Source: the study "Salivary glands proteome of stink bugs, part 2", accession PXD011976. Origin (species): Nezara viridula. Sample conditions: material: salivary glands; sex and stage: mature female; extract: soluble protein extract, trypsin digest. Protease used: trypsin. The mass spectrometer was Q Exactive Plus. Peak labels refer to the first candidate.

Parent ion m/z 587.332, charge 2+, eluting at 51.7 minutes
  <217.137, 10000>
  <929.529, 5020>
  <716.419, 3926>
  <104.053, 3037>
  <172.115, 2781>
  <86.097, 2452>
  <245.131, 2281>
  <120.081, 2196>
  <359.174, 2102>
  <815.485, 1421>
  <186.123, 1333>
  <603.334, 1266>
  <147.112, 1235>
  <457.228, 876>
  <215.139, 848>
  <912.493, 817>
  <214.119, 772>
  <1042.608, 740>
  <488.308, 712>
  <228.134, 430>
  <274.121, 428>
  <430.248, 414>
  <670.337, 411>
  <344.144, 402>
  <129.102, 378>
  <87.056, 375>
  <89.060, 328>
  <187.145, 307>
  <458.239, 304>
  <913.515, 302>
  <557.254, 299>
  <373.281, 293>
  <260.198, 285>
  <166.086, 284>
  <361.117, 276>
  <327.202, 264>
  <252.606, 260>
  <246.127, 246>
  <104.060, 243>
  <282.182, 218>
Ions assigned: 86.097 (immonium L/I), 87.056 (immonium N), 104.053 (immonium M), 129.102 (y1-18), 147.112 (y1), 186.123 (internal NV-28), 214.119 (internal NV), 217.137 (a2), 228.134 (internal LN), 245.131 (b2), 260.198 (y2), 327.202 (internal LNV), 344.144 (internal LDD), 359.174 (b3), 373.281 (y3), 430.248 (a4), 457.228 (internal LDDL), 458.239 (b4), 488.308 (y4), 603.334 (y5), 716.419 (y6), 815.485 (y7), 912.493 (y8-17), 929.529 (y8), 1042.608 (y9)
Possible peptides:
1. MLNVLDDLIK (99%)
Chemical formula: C52H92N12O16S
Bonds covered: 9 of 9
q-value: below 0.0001
From protein: Uncharacterized protein (NEZAVI_LOCUS14204, A0A9P0HNW7)
Taxon: Nezara viridula